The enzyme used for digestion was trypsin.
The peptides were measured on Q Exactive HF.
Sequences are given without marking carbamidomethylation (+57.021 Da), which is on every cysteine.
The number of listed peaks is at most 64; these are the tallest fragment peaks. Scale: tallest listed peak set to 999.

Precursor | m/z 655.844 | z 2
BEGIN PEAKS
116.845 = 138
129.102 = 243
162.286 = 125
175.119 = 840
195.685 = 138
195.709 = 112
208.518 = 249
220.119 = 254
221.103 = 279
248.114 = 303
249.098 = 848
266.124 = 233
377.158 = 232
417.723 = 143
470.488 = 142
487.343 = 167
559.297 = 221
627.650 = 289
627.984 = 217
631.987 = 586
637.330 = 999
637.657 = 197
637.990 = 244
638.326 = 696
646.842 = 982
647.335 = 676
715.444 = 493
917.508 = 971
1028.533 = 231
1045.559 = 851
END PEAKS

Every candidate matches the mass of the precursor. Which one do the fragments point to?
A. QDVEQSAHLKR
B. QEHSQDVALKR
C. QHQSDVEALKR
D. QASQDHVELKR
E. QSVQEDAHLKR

C
Counting the matched b and y ions gives 1 for A, 2 for B, 6 for C, 1 for D and 1 for E.

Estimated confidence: almost certain, 99%
Interpreted peaks: 646.84 = parent-H2O^2, 917.51 = y8, 1045.56 = y9, 249.10 = b2-NH3, 175.12 = y1, 647.34 = parent-NH3^2, 715.44 = y6, 248.11 = b2-H2O, 266.12 = b2, 377.16 = b3-NH3, 1028.53 = y9-NH3, 487.34 = y4